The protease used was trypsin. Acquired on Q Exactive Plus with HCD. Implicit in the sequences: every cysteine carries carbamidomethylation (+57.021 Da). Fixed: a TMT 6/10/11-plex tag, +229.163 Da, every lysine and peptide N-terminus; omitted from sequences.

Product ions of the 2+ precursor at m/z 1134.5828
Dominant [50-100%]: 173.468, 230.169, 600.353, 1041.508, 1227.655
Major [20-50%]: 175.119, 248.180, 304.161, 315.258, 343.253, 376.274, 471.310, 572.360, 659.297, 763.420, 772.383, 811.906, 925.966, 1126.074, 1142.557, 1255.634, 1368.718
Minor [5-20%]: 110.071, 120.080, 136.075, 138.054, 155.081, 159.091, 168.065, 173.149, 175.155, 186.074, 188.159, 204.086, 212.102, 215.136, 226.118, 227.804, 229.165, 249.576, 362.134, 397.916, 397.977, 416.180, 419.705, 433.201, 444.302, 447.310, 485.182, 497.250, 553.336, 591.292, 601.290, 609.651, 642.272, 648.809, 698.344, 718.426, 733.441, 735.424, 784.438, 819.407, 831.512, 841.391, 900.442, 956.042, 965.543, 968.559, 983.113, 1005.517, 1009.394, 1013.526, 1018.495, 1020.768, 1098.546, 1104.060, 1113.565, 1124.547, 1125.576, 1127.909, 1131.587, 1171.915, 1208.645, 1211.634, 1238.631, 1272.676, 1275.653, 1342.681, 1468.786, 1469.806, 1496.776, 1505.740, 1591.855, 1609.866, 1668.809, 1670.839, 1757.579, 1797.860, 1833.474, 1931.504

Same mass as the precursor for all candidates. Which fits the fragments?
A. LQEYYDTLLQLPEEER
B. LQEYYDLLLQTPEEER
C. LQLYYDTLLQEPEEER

The peptide is LQEYYDTLLQLPEEER (A). b and y ion matches: 22 for A, 15 for B and 9 for C.

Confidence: 99%
Fragment ions:
136.075 imm Y
175.119 y1
215.136 int TL
230.169 cleaved tag
304.161 y2
315.258 a1
343.253 b1
416.180 y3-NH3
433.201 y3
471.310 b2
572.360 a3
600.353 b3
642.272 y5-NH3
659.297 y5
735.424 a4
763.420 b4
772.383 y6
900.442 y7
1013.526 y8
1041.508 b6
1124.547 b7-H2O
1125.576 p-H2O²⁺
1126.074 p-NH3²⁺
1142.557 b7
1227.655 y10
1255.634 b8
1342.681 y11
1368.718 b9
1468.786 a10
1496.776 b10
1505.740 y12
1591.855 b11-H2O
1609.866 b11
1668.809 y13
1797.860 y14